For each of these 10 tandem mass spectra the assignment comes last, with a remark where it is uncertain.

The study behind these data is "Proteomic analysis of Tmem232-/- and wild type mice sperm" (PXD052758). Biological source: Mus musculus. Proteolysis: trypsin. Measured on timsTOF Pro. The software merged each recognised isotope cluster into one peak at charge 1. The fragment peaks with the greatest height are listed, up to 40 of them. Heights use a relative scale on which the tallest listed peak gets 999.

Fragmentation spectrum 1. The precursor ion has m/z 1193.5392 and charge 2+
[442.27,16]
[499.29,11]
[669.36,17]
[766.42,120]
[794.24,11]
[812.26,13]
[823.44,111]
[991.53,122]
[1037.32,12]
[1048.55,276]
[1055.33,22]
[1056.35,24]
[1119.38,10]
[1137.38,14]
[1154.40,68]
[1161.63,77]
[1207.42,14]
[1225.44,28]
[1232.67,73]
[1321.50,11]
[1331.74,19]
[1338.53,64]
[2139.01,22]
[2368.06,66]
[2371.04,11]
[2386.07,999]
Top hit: SC[Carbamidomethyl]SC[Carbamidomethyl]SETNEVALGPAGPP[Oxidation]GGPGLR - 70%
Fragment matches:
[442.27,16] = y(4)
[499.29,11] = y(5)
[669.36,17] = y(7)
[766.42,120] = y(8)
[794.24,11] = b(7)-H2O
[812.26,13] = b(7)
[823.44,111] = y(9)
[991.53,122] = y(11)
[1037.32,12] = b(9)-H2O
[1048.55,276] = y(12)
[1055.33,22] = b(9)
[1056.35,24] = b(9) 13C
[1119.38,10] = unknown
[1137.38,14] = b(10)-NH3
[1154.40,68] = b(10)
[1161.63,77] = y(13)
[1207.42,14] = b(11)-H2O
[1225.44,28] = b(11)
[1232.67,73] = y(14)
[1321.50,11] = b(12)-NH3
[1331.74,19] = y(15)
[1338.53,64] = b(12)
[2139.01,22] = y(22)
[2368.06,66] = unknown
[2371.04,11] = unknown
[2386.07,999] = precursor

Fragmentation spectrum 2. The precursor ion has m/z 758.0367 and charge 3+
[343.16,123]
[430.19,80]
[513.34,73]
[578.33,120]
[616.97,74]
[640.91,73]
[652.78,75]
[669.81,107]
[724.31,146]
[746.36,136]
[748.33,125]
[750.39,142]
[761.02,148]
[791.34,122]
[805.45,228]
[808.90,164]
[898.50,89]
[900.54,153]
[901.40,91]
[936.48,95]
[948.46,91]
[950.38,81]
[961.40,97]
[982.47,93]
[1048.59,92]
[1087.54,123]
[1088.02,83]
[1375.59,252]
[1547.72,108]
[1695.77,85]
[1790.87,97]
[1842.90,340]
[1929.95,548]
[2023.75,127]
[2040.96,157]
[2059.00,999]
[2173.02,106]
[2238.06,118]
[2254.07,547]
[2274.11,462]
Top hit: VNESTQNWHQ[Deamidated]LENIGNFIK - 55%; alternatively VNESTQN[Deamidated]WHQLENIGNFIK - 30%; alternatively VNESTQ[Deamidated]NWHQLENIGNFIK - 10%
The fragments leave the site open.
Source protein: Calponin-1 (Cnn1, Q08091)
Fragment matches, assuming the first:
[343.16,123] = b(3)
[430.19,80] = b(4)
[513.34,73] = unknown
[578.33,120] = y(5)
[616.97,74] = unknown
[640.91,73] = unknown
[652.78,75] = unknown
[669.81,107] = b(11) 2+
[724.31,146] = unknown
[746.36,136] = unknown
[748.33,125] = unknown
[750.39,142] = y(12) 2+
[761.02,148] = unknown
[791.34,122] = b(13) 2+
[805.45,228] = y(7)
[808.90,164] = unknown
[898.50,89] = unknown
[900.54,153] = unknown
[901.40,91] = unknown
[936.48,95] = unknown
[948.46,91] = unknown
[950.38,81] = unknown
[961.40,97] = unknown
[982.47,93] = unknown
[1048.59,92] = unknown
[1087.54,123] = unknown
[1088.02,83] = unknown
[1375.59,252] = unknown
[1547.72,108] = unknown
[1695.77,85] = unknown
[1790.87,97] = unknown
[1842.90,340] = y(15)
[1929.95,548] = y(16)
[2023.75,127] = unknown
[2040.96,157] = y(17)-H2O
[2059.00,999] = y(17)
[2173.02,106] = y(18)
[2238.06,118] = unknown
[2254.07,547] = unknown
[2274.11,462] = unknown

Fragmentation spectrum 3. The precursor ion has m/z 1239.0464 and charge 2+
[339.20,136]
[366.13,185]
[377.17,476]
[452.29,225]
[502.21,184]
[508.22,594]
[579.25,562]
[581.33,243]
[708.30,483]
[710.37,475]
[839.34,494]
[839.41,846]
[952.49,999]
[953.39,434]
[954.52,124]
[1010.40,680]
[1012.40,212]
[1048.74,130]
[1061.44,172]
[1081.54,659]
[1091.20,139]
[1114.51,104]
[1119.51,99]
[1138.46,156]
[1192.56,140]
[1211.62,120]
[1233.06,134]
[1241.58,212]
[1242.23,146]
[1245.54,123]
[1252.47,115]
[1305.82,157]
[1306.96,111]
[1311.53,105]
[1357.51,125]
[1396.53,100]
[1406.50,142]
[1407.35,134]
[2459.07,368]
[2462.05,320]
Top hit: [Delta:H(2)C(2)]-IAQLEEELEEEQGNMEAMSDR - 90%
Bond coverage: 15 of 20 | Source protein: Myosin-11 (Myh11, O08638) | Residues whose order the peaks leave open: I1-Q3, S19-R21
Fragment matches:
[339.20,136] = b(3)
[366.13,185] = unknown
[377.17,476] = y(3)
[452.29,225] = b(4)
[502.21,184] = unknown
[508.22,594] = y(4)
[579.25,562] = y(5)
[581.33,243] = b(5)
[708.30,483] = y(6)
[710.37,475] = b(6)
[839.34,494] = y(7)
[839.41,846] = b(7)
[952.49,999] = b(8)
[953.39,434] = y(8)
[954.52,124] = unknown
[1010.40,680] = y(9)
[1012.40,212] = unknown
[1048.74,130] = unknown
[1061.44,172] = y(18)-NH3 2+
[1081.54,659] = b(9)
[1091.20,139] = unknown
[1114.51,104] = unknown
[1119.51,99] = unknown
[1138.46,156] = y(10)
[1192.56,140] = b(10)-H2O
[1211.62,120] = unknown
[1233.06,134] = unknown
[1241.58,212] = unknown
[1242.23,146] = unknown
[1245.54,123] = unknown
[1252.47,115] = unknown
[1305.82,157] = unknown
[1306.96,111] = unknown
[1311.53,105] = unknown
[1357.51,125] = unknown
[1396.53,100] = y(12)
[1406.50,142] = unknown
[1407.35,134] = unknown
[2459.07,368] = unknown
[2462.05,320] = unknown

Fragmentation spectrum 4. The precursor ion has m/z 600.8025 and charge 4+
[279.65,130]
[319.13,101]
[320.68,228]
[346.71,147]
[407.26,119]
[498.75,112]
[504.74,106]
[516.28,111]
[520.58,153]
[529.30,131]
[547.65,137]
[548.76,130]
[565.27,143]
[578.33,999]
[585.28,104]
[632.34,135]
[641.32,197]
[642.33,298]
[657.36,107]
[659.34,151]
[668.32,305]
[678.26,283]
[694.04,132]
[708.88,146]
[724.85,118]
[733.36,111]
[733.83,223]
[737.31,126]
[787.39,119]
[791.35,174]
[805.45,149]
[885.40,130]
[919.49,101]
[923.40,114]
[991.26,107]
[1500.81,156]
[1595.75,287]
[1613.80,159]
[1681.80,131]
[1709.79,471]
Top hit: KVNESTQN[Deamidated]WHQLENIGNFIK - 35%; alternatively KVNESTQNWHQLENIGNFIK at M+1 - 25%; alternatively KVNESTQNWHQLEN[Deamidated]IGNFIK - 10%; alternatively KVNESTQNWHQ[Deamidated]LENIGNFIK - 10%
Source protein: Calponin-1 (Cnn1, Q08091)
Fragment matches, assuming the first:
[279.65,130] = b(5) 2+
[319.13,101] = unknown
[320.68,228] = unknown
[346.71,147] = unknown
[407.26,119] = y(3)
[498.75,112] = unknown
[504.74,106] = unknown
[516.28,111] = unknown
[520.58,153] = unknown
[529.30,131] = unknown
[547.65,137] = unknown
[548.76,130] = unknown
[565.27,143] = unknown
[578.33,999] = y(5)
[585.28,104] = unknown
[632.34,135] = unknown
[641.32,197] = b(6)-H2O
[642.33,298] = unknown
[657.36,107] = unknown
[659.34,151] = b(6)
[668.32,305] = b(11)-H2O 2+
[678.26,283] = unknown
[694.04,132] = unknown
[708.88,146] = unknown
[724.85,118] = b(12)-H2O 2+
[733.36,111] = unknown
[733.83,223] = unknown
[737.31,126] = unknown
[787.39,119] = b(7)
[791.35,174] = unknown
[805.45,149] = y(7)
[885.40,130] = b(8)-NH3
[919.49,101] = unknown
[923.40,114] = unknown
[991.26,107] = unknown
[1500.81,156] = unknown
[1595.75,287] = b(13)
[1613.80,159] = y(13)
[1681.80,131] = a(14)
[1709.79,471] = b(14)

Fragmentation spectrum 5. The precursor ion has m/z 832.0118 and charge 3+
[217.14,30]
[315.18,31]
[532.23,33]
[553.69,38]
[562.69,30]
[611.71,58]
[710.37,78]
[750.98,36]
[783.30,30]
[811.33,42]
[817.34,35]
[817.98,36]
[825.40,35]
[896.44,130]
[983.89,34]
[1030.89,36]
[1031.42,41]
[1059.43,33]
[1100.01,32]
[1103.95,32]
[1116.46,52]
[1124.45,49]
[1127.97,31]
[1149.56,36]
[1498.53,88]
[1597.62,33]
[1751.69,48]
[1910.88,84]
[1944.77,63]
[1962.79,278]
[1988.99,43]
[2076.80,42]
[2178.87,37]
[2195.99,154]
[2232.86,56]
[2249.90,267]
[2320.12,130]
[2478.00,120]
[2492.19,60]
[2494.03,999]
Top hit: M[Oxidation]IATDPDDTHAYNVADFESLSK + a calcium ion in place of two protons (+37.947 Da) (site open) - 40%
Fragment matches:
[217.14,30] = unknown
[315.18,31] = unknown
[532.23,33] = unknown
[553.69,38] = unknown
[562.69,30] = unknown
[611.71,58] = b(11) 2+
[710.37,78] = y(6)
[750.98,36] = unknown
[783.30,30] = unknown
[811.33,42] = unknown
[817.34,35] = unknown
[817.98,36] = unknown
[825.40,35] = y(7)
[896.44,130] = y(8)
[983.89,34] = unknown
[1030.89,36] = b(18) 2+
[1031.42,41] = y(18) 2+
[1059.43,33] = unknown
[1100.01,32] = unknown
[1103.95,32] = unknown
[1116.46,52] = unknown
[1124.45,49] = unknown
[1127.97,31] = unknown
[1149.56,36] = unknown
[1498.53,88] = unknown
[1597.62,33] = unknown
[1751.69,48] = unknown
[1910.88,84] = unknown
[1944.77,63] = unknown
[1962.79,278] = unknown
[1988.99,43] = unknown
[2076.80,42] = unknown
[2178.87,37] = unknown
[2195.99,154] = unknown
[2232.86,56] = unknown
[2249.90,267] = unknown
[2320.12,130] = unknown
[2478.00,120] = unknown
[2492.19,60] = unknown
[2494.03,999] = precursor

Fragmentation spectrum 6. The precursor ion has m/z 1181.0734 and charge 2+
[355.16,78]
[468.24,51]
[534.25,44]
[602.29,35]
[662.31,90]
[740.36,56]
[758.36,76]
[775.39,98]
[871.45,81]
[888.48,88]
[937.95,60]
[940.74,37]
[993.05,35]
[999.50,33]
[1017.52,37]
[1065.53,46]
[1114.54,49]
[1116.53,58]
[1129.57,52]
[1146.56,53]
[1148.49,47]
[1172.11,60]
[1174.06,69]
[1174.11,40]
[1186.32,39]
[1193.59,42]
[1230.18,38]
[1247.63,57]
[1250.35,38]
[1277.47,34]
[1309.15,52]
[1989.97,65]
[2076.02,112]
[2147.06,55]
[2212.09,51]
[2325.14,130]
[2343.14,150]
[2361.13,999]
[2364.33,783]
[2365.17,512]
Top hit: DVASLGSQLQDTQ[Deamidated]ELLQEETR - 99%
Bond coverage: 12 of 20 | Source protein: Myosin-11 (Myh11, O08638) | Residues whose order the peaks leave open: D1-V2, S4-Q8, E18-R21
Fragment matches:
[355.16,78] = b(4)-H2O
[468.24,51] = b(5)-H2O
[534.25,44] = y(4)
[602.29,35] = unknown
[662.31,90] = y(5)
[740.36,56] = b(8)-H2O
[758.36,76] = b(8)
[775.39,98] = y(6)
[871.45,81] = b(9)
[888.48,88] = y(7)
[937.95,60] = unknown
[940.74,37] = unknown
[993.05,35] = unknown
[999.50,33] = b(10)
[1017.52,37] = y(8)
[1065.53,46] = y(19)-NH3 2+
[1114.54,49] = b(11)
[1116.53,58] = unknown
[1129.57,52] = unknown
[1146.56,53] = y(9)
[1148.49,47] = unknown
[1172.11,60] = unknown
[1174.06,69] = unknown
[1174.11,40] = unknown
[1186.32,39] = unknown
[1193.59,42] = unknown
[1230.18,38] = unknown
[1247.63,57] = y(10)
[1250.35,38] = unknown
[1277.47,34] = unknown
[1309.15,52] = unknown
[1989.97,65] = unknown
[2076.02,112] = y(18)
[2147.06,55] = y(19)
[2212.09,51] = unknown
[2325.14,130] = unknown
[2343.14,150] = unknown
[2361.13,999] = precursor
[2364.33,783] = unknown
[2365.17,512] = unknown

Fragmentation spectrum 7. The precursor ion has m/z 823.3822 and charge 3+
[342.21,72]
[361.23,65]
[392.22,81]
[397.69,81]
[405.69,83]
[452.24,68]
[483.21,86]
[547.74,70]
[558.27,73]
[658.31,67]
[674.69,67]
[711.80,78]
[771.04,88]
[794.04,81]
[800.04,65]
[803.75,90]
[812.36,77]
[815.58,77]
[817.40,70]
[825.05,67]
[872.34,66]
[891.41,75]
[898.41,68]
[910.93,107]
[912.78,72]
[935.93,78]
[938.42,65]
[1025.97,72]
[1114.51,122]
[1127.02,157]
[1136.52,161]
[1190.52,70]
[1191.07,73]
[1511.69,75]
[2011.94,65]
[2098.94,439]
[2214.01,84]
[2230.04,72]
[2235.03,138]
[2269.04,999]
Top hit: no confident match

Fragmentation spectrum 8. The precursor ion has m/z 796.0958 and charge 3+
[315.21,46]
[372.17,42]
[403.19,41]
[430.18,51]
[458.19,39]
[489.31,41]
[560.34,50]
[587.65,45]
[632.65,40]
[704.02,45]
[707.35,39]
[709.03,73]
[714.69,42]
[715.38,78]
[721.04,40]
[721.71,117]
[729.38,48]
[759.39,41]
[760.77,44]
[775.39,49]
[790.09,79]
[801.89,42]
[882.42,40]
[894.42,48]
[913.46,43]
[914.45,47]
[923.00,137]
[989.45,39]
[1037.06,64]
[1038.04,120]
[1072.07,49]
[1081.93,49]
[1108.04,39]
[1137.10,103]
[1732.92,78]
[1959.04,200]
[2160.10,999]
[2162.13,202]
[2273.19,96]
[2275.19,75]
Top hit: IISNNLSN[Deamidated]IEELKEIDADVKK - 55%
Fragment matches:
[315.21,46] = unknown
[372.17,42] = unknown
[403.19,41] = unknown
[430.18,51] = unknown
[458.19,39] = unknown
[489.31,41] = y(4)
[560.34,50] = y(5)
[587.65,45] = unknown
[632.65,40] = unknown
[704.02,45] = unknown
[707.35,39] = unknown
[709.03,73] = unknown
[714.69,42] = unknown
[715.38,78] = unknown
[721.04,40] = unknown
[721.71,117] = unknown
[729.38,48] = unknown
[759.39,41] = unknown
[760.77,44] = unknown
[775.39,49] = unknown
[790.09,79] = precursor-H2O 3+
[801.89,42] = unknown
[882.42,40] = unknown
[894.42,48] = unknown
[913.46,43] = unknown
[914.45,47] = unknown
[923.00,137] = y(16) 2+
[989.45,39] = unknown
[1037.06,64] = y(18) 2+
[1038.04,120] = unknown
[1072.07,49] = unknown
[1081.93,49] = unknown
[1108.04,39] = unknown
[1137.10,103] = y(20) 2+
[1732.92,78] = unknown
[1959.04,200] = y(17)
[2160.10,999] = y(19)
[2162.13,202] = unknown
[2273.19,96] = y(20)
[2275.19,75] = unknown

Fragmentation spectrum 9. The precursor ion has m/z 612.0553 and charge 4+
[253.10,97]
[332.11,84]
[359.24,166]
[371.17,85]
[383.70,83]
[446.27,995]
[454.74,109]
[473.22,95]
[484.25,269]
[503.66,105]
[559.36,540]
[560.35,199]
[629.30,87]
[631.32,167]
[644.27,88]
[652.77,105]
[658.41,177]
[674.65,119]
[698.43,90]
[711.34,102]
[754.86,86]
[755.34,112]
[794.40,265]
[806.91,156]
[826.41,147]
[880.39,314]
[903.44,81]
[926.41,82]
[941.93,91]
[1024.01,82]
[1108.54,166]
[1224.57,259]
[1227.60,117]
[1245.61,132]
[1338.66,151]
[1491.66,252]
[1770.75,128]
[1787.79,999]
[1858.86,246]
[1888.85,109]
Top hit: TRPEFYLNSHMDQ[Ammonia-loss]QGVISAIR - 35%; alternatively TRPEFYLNSHMDQQ[Ammonia-loss]GVISAIR - 35%
The fragments leave the site open.
Fragment matches, assuming the first:
[253.10,97] = unknown
[332.11,84] = unknown
[359.24,166] = y(3)
[371.17,85] = unknown
[383.70,83] = unknown
[446.27,995] = y(4)
[454.74,109] = unknown
[473.22,95] = unknown
[484.25,269] = b(4)
[503.66,105] = unknown
[559.36,540] = y(5)
[560.35,199] = unknown
[629.30,87] = unknown
[631.32,167] = b(5)
[644.27,88] = unknown
[652.77,105] = unknown
[658.41,177] = y(6)
[674.65,119] = unknown
[698.43,90] = y(7)-NH3
[711.34,102] = unknown
[754.86,86] = unknown
[755.34,112] = unknown
[794.40,265] = b(6)
[806.91,156] = unknown
[826.41,147] = y(15) 2+
[880.39,314] = unknown
[903.44,81] = unknown
[926.41,82] = unknown
[941.93,91] = unknown
[1024.01,82] = unknown
[1108.54,166] = b(9)
[1224.57,259] = unknown
[1227.60,117] = b(10)-H2O
[1245.61,132] = b(10)
[1338.66,151] = unknown
[1491.66,252] = b(12)
[1770.75,128] = b(15)-NH3
[1787.79,999] = b(15)
[1858.86,246] = unknown
[1888.85,109] = unknown

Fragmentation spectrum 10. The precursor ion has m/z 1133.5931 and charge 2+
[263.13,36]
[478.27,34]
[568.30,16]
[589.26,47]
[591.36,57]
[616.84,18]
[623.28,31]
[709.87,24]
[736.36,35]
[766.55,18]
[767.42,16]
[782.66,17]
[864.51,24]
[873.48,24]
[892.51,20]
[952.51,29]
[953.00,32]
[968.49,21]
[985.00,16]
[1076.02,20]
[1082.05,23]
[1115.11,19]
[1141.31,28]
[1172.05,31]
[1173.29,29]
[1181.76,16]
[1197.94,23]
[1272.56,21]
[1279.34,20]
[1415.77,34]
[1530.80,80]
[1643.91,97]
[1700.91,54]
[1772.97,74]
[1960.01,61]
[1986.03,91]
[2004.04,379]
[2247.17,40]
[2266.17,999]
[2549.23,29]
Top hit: ILNHIMAVTTHALDIGAMTPF - 90%
Bond coverage: 7 of 20 | Source protein: NADH dehydrogenase [ubiquinone] iron-sulfur protein 2, mitochondrial (Ndufs2, Q91WD5) | Specificity: one end was not made by the enzyme | Residues whose order the peaks leave open: I1-I5, M6-V8, T9-L13, A17-T19, P20-F21
Fragment matches:
[263.13,36] = y(2)
[478.27,34] = unknown
[568.30,16] = unknown
[589.26,47] = unknown
[591.36,57] = b(5)
[616.84,18] = unknown
[623.28,31] = y(6)
[709.87,24] = unknown
[736.36,35] = y(7)
[766.55,18] = unknown
[767.42,16] = unknown
[782.66,17] = unknown
[864.51,24] = a(8)
[873.48,24] = unknown
[892.51,20] = b(8)
[952.51,29] = unknown
[953.00,32] = unknown
[968.49,21] = unknown
[985.00,16] = unknown
[1076.02,20] = unknown
[1082.05,23] = unknown
[1115.11,19] = unknown
[1141.31,28] = unknown
[1172.05,31] = unknown
[1173.29,29] = unknown
[1181.76,16] = unknown
[1197.94,23] = unknown
[1272.56,21] = unknown
[1279.34,20] = unknown
[1415.77,34] = b(13)
[1530.80,80] = b(14)
[1643.91,97] = b(15)
[1700.91,54] = b(16)
[1772.97,74] = unknown
[1960.01,61] = unknown
[1986.03,91] = b(19)-H2O
[2004.04,379] = b(19)
[2247.17,40] = unknown
[2266.17,999] = precursor
[2549.23,29] = unknown